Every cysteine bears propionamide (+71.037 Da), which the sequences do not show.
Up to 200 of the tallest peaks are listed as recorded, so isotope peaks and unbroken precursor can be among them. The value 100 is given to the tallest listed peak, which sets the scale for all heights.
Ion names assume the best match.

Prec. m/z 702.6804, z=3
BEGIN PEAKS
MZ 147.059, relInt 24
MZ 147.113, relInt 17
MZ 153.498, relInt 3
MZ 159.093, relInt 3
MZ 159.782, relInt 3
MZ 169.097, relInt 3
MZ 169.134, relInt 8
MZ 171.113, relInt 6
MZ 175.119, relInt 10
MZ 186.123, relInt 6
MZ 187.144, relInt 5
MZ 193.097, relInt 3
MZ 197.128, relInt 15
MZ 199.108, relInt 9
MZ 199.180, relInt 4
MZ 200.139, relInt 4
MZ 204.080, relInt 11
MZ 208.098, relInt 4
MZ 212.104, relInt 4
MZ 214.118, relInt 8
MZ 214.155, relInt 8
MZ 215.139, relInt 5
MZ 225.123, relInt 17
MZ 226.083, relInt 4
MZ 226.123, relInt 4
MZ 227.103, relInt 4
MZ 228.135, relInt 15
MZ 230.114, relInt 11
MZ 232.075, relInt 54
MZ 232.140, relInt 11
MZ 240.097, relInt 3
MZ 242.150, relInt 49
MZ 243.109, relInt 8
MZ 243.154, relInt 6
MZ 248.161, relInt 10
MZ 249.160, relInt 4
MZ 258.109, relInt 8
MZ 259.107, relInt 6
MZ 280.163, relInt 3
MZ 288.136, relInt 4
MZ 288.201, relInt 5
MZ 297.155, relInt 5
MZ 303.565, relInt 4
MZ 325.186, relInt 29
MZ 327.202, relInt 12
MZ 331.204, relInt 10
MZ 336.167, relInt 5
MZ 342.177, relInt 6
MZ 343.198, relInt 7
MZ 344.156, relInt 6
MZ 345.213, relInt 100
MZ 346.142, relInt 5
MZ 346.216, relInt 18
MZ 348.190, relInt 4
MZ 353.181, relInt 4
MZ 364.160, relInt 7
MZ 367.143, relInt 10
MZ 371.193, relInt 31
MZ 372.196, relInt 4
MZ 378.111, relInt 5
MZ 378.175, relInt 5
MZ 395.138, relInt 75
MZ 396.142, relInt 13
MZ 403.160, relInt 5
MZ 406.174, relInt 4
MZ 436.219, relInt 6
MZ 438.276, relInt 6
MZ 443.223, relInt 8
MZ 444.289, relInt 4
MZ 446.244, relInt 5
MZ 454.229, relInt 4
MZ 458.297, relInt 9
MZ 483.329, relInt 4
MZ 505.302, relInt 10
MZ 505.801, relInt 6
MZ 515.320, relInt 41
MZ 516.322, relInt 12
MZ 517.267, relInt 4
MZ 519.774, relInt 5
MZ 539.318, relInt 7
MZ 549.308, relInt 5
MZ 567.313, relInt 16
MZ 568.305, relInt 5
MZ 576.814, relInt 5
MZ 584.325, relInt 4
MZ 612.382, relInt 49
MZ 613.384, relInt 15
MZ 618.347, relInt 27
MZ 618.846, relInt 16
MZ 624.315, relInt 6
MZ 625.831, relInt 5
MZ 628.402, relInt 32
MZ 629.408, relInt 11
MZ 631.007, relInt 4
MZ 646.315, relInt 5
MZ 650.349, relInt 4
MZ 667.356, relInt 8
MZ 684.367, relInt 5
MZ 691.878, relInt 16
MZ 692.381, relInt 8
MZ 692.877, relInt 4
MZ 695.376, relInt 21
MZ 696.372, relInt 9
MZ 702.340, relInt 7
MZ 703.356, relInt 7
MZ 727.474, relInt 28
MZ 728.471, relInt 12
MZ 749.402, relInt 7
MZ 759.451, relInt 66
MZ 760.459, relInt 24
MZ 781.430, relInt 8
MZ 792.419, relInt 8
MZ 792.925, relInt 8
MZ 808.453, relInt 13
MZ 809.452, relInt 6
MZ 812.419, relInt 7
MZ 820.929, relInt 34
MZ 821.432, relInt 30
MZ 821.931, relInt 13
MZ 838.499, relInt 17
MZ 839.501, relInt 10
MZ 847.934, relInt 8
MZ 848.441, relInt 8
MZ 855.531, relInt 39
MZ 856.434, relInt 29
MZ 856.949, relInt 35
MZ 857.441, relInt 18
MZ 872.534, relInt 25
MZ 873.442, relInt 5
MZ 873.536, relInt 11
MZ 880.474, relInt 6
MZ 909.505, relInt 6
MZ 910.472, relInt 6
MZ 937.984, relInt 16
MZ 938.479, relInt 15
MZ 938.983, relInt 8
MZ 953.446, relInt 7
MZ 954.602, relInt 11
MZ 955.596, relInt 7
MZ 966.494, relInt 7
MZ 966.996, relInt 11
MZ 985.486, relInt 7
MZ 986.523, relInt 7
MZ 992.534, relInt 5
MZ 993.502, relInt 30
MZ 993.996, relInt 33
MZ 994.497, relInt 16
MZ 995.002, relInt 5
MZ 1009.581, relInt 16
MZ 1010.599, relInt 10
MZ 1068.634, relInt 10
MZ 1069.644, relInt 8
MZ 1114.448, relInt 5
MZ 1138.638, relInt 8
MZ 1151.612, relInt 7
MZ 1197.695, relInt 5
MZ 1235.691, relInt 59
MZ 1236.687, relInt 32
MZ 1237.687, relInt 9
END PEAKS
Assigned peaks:
175.12,y1
232.14,y2
331.20,y3
444.29,y4
612.38,y6
759.45,y7
872.53,y8
1009.58,y9
505.30,y9²⁺
1138.64,y10
1235.69,y11
618.35,y11²⁺
691.88,y12²⁺
792.42,y14²⁺
820.93,y15²⁺
937.98,y17²⁺
966.49,y18²⁺
232.08,b2
395.14,b3
812.42,y15-NH3²⁺
847.93,y16-NH3²⁺
147.06,a1
204.08,a2
367.14,a3
169.10,PA internal
199.11,PE-CO internal
227.10,PE internal
364.16,PEH internal
406.17,GSNF internal
624.32,PEHIF internal
396.14,b3 isotope
505.80,y9²⁺ isotope
613.38,y6 isotope
618.85,y11²⁺ isotope
692.38,y12²⁺ isotope
692.88,y12²⁺ 2nd isotope
760.46,y7 isotope
792.93,y14²⁺ isotope
821.43,y15²⁺ isotope
821.93,y15²⁺ 2nd isotope
848.44,y16-NH3²⁺ isotope
873.54,y8 isotope
938.48,y17²⁺ isotope
938.98,y17²⁺ 2nd isotope
967.00,y18²⁺ isotope
1236.69,y11 isotope
1237.69,y11 2nd isotope
Sequence: CGYAGSNFPEHIFPALVGR
Confidence: high, 99%
PTMs: only the fixed ones; Formula: C96H140N26O26S; Monoisotopic mass: 2105.0153 Da; Precursor mass error: +1.9 ppm; Intensity explained: 41%; Cleavages seen: 16 of 18; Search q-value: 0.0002; Protein: Actin-related protein 2 (ACTR2, A7MB62); Protein's organism: Bos taurus; Measured neutral mass: 2105.019 Da

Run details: The sample was sourced from Bos taurus. Sample details: strain: German Holstein; material: kidney cortex and medulla; medium: total mixed ration, 15% crude protein. enzyme=trypsin. The data come from Q Exactive HF.